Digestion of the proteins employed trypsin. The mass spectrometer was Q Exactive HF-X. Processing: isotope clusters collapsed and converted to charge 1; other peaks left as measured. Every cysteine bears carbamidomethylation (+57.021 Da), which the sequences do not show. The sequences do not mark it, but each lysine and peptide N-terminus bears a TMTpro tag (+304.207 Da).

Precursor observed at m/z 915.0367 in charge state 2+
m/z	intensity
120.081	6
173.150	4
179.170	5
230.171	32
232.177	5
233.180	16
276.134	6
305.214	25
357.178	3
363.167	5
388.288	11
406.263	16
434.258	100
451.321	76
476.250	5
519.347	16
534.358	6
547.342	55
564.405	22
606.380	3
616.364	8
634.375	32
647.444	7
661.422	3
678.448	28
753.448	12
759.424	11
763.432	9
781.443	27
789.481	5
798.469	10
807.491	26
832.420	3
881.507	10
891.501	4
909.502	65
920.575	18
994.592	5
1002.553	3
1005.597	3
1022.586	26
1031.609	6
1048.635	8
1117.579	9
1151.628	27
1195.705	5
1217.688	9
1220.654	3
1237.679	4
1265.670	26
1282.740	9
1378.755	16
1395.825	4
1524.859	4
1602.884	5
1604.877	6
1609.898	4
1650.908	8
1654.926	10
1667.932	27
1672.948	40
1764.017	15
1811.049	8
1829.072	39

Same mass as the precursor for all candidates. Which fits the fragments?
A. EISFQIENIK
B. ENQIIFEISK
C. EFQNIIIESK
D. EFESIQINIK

Chosen: A (EISFQIENIK). Matching b and y ions: 18 for A, 4 for B, 4 for C and 8 for D.

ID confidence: almost certain
Annotated peaks:
120.081 imm(F)
276.134 int FQ
305.214 intact tag
357.178 int IEN
363.167 int SFQ
406.263 a1
434.258 b1
451.321 y1
476.250 int ISFQ
519.347 a2
547.342 b2
564.405 y2
606.380 a3
616.364 b3-18
634.375 b3
661.422 y3-17
678.448 y3
753.448 a4
763.432 b4-18
781.443 b4
789.481 y4-18
807.491 y4
881.507 a5
909.502 b5
920.575 y5
994.592 a6
1022.586 b6
1031.609 y6-17
1048.635 y6
1151.628 b7
1195.705 y7
1237.679 a8
1265.670 b8
1282.740 y8
1378.755 b9
1395.825 y9
1829.072 precursor